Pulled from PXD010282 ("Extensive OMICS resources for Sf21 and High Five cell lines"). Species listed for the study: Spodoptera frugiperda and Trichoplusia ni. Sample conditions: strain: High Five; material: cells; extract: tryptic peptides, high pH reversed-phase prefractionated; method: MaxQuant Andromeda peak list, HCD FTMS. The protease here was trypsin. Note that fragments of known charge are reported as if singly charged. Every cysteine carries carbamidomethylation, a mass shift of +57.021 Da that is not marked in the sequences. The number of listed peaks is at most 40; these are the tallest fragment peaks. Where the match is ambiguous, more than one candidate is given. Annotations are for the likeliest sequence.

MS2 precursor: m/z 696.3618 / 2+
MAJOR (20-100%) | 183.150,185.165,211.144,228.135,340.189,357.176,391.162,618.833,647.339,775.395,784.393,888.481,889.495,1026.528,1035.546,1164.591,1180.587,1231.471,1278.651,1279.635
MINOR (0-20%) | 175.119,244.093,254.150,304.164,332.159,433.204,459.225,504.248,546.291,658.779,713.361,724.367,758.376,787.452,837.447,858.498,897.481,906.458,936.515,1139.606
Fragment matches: 775.395: y6 | 1164.591: y9 | 1035.546: y8 | 888.481: y7 | 647.339: y5 | 357.176: b3 | 228.135: b2 | 391.162: int NEF | 244.093: int NE | 175.119: y1 | 304.164: y2 | 504.248: b4 | 546.291: y4 | 433.204: y3 | 758.376: y6-NH3
Top candidate: INEFLQTIEER 0.99
PTMs: none
Chemical formula: C61H98N16O21
Calculated mass: 1390.7092 Da
Precursor error: -0.1 ppm
Explained intensity: 51%
Neutral mass: 1390.709 Da
Residues the ladder does not order: I1-N2